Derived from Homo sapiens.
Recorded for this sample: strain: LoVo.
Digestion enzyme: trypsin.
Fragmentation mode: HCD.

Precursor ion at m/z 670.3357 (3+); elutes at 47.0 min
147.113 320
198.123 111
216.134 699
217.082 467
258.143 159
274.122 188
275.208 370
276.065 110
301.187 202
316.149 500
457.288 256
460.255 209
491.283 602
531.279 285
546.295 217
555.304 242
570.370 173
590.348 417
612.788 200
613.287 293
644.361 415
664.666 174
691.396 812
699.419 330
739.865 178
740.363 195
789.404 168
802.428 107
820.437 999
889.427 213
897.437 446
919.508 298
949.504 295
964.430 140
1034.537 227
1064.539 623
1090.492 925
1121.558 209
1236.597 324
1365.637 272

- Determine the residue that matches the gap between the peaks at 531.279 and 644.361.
  The observed gap, 113.082, agrees with the residue mass of leucine or isoleucine (L/I), 113.084.

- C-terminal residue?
  That is lysine (K).

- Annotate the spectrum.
  y1+ = 147.113, b2-H2O+ = 198.123, b2+ = 216.134, SE internal = 217.082, EK internal = 258.143, y2+ = 275.208, SEV internal = 316.149, y8++ = 460.255, y4+ = 491.283, b5+ = 531.279, y5+ = 590.348, b6+ = 644.361, parent-NH3+++ = 664.666, y6+ = 691.396, y13++ = 739.865, y13++ isotope = 740.363, y14++ = 789.404, y7-H2O+ = 802.428, y7+ = 820.437, y16++ = 897.437, y8+ = 919.508, y9+ = 1034.537, b10+ = 1090.492, y10+ = 1121.558, y11+ = 1236.597, y12+ = 1365.637

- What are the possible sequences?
  SKSEVIEDSDVETVSEKK
Assignment confidence: firm, 99%
Likely interfering peptide: LC[Carbamidomethyl]DSYEIRPGK, charge 2, m/z 669.33; its peaks: b2+ = 274.122, y3+ = 301.187, y4+ = 457.288, y5+ = 570.370, y6+ = 699.419, y8+ = 949.504, y9+ = 1064.539